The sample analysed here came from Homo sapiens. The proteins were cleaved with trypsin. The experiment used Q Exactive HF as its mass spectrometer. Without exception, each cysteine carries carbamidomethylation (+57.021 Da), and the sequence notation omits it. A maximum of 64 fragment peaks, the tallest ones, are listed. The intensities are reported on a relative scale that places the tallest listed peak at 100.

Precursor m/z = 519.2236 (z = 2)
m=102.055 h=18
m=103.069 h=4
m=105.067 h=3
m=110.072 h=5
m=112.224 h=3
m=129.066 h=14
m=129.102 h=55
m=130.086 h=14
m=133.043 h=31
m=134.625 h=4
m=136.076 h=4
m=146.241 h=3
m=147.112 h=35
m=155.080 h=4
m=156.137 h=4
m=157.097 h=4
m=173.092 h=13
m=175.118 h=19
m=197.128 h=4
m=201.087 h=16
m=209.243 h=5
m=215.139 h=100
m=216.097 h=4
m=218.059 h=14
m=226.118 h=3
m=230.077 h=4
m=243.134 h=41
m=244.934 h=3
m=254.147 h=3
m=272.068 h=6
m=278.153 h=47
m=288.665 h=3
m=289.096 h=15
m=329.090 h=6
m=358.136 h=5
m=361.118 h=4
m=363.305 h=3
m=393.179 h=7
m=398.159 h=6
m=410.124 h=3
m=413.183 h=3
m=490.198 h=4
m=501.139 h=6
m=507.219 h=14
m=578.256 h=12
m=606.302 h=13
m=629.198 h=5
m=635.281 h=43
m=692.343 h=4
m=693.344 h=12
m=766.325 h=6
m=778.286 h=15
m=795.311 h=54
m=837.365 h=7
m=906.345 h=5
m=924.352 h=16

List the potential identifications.
LECGANDMK (confidence 0.99)

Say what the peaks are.
immonium E = 102.06; internal GA = 129.07; y(1)-H2O = 129.10; y(1)-NH3 = 130.09; immonium C(cam) = 133.04; y(1) = 147.11; a(2) = 215.14; internal CG = 218.06; internal ND = 230.08; b(2) = 243.13; y(2) = 278.15; internal CGA = 289.10; internal GAND = 358.14; internal NDM = 361.12; y(3) = 393.18; y(7)++ = 398.16; y(4)-NH3 = 490.20; y(4) = 507.22; y(5) = 578.26; y(6) = 635.28; y(7)-NH3 = 778.29; y(7) = 795.31; y(8)-H2O = 906.35; y(8) = 924.35

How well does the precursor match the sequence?
The m/z calculates to 519.2232, so the error is +0.8 ppm.

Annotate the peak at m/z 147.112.
The ion at m/z 147.112 is y(1), corresponding to the last residue (K), charge 1+.

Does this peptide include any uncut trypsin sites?
The peptide contains none.

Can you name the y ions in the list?
y1, y2, y3, y4, y5, y6, y7 and y8.